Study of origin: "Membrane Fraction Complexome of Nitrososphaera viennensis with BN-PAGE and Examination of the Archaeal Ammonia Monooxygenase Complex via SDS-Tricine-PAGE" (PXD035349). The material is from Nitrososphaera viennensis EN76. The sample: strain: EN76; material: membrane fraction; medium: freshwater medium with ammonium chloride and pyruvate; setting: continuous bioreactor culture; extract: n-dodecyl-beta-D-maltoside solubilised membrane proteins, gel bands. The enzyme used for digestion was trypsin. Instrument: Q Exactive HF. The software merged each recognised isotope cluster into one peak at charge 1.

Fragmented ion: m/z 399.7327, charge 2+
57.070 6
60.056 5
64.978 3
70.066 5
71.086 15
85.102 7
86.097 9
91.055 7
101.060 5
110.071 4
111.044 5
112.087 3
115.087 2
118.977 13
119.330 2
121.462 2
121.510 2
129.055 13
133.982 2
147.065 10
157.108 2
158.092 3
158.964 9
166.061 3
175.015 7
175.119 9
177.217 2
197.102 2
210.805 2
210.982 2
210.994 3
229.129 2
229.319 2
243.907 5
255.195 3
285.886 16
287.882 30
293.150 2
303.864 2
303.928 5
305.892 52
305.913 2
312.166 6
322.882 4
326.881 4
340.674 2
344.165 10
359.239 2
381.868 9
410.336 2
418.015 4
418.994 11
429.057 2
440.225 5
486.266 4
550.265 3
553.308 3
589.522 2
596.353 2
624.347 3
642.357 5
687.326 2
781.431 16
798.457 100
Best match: RGPEIAR
Reliability: 0.90
Could also be: nothing close
Formula: C33H59N13O10; Theoretical neutral mass: 797.4508 Da; Bond coverage: 4 of 6; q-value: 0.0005; Neutral mass: 797.451 Da
Annotation: 70.07 -> imm(P), 86.10 -> imm(L/I), 112.09 -> imm(R-NH3), 157.11 -> y1-H2O, 158.09 -> y1-NH3, 175.12 -> y1, 197.10 -> b2-NH3, 229.13 -> y2-NH3, 359.24 -> y3, 440.23 -> b4, 553.31 -> b5, 596.35 -> a6, 624.35 -> b6, 642.36 -> y6, 798.46 -> precursor